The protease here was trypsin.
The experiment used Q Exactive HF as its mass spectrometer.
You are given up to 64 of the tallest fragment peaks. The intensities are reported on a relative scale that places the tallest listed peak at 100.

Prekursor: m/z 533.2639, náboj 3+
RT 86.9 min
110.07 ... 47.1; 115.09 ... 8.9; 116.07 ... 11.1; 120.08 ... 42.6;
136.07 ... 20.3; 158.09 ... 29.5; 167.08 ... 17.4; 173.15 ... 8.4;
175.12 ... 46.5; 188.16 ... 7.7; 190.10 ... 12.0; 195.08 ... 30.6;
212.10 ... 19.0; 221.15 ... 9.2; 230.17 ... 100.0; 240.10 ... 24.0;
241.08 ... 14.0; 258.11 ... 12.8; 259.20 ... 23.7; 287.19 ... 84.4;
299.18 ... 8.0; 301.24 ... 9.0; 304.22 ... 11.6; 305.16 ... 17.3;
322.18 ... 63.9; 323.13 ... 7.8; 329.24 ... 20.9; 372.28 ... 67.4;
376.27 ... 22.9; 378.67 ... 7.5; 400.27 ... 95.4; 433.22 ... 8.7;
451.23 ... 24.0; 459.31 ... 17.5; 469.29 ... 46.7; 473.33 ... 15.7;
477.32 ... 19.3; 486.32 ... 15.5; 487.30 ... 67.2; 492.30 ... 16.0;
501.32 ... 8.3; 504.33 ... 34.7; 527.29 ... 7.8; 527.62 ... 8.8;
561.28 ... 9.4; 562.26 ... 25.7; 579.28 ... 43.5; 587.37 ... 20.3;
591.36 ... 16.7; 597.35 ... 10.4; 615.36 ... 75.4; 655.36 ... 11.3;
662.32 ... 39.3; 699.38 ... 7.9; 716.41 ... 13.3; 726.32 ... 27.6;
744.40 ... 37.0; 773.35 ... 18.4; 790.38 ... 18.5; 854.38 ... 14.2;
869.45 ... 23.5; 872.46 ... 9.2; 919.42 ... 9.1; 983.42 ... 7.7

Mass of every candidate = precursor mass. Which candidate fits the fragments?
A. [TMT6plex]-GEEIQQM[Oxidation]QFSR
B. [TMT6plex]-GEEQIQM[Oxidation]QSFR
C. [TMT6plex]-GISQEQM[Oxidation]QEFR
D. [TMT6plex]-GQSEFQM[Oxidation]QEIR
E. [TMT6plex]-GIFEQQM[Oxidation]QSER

[TMT6plex]-GISQEQM[Oxidation]QEFR, candidate C.

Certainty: confident
Annotated peaks:
175.12: y1
322.18: y2
451.23: y3
579.28: y4
726.32: y5
854.38: y6
983.42: y7
287.19: b1
400.27: b2
487.30: b3
615.36: b4
744.40: b5
872.46: b6
158.09: y1-17
305.16: y2-17
433.22: y3-18
561.28: y4-18
562.26: y4-17
662.32: y5-64
790.38: y6-64
919.42: y7-64
469.29: b3-18
597.35: b4-18
259.20: a1
372.28: a2
459.31: a3
587.37: a4
716.41: a5
240.10: internal QE-18
258.11: internal QE
120.08: imm. F
230.17: intact tag